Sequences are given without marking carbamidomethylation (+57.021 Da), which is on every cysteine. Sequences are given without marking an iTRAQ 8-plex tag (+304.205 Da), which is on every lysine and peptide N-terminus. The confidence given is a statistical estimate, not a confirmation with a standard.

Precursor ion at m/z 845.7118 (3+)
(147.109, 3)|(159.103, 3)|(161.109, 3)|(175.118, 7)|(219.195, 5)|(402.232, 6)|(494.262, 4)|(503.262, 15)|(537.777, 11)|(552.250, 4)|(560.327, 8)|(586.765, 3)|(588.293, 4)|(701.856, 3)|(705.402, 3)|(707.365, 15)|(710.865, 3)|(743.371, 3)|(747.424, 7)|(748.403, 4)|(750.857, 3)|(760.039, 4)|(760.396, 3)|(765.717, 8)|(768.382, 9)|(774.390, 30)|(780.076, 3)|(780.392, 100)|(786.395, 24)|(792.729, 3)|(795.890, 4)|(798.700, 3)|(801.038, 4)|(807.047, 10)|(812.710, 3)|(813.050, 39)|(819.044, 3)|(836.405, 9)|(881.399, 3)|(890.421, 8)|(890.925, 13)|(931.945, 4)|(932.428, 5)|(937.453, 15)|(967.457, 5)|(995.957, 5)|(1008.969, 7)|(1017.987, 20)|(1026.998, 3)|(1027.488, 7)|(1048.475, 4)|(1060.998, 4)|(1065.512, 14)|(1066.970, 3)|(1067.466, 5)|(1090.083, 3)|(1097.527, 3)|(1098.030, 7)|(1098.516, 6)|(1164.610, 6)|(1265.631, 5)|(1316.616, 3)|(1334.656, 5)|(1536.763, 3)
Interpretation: T(ph)ATSRSDS(ph)TVQTEGTTATTR
Conf.: uncertain
Alternative assignments: TAT(ph)SRSDS(ph)TVQTEGTTATTR (outside chance); TATS(ph)RSDS(ph)TVQTEGTTATTR (outside chance)
The peaks do not settle the modification site.
Measured neutral mass: 2534.114 Da
Assignments, assuming the first:
mz,ion
175.118,y1
402.232,b5-H3PO4^2
503.262,b7-H3PO4^2
552.250,b7^2
560.327,b3-H3PO4
586.765,b8-H3PO4^2
707.365,y7
750.857,b11-H3PO4^2
813.050,precursor-H3PO4^3
836.405,y8
890.421,y17-H3PO4^2
890.925,y17-H3PO4^2 isotope
937.453,y9
1048.475,y10-NH3
1065.512,y10
1265.631,y12
1334.656,y13-H3PO4

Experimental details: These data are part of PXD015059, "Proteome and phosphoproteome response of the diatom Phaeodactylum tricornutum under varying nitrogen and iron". The sample analysed here came from Phaeodactylum tricornutum. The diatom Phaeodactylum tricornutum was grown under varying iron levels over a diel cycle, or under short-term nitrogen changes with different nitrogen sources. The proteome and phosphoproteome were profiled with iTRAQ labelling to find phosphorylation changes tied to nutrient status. The data come from LTQ Orbitrap Velos.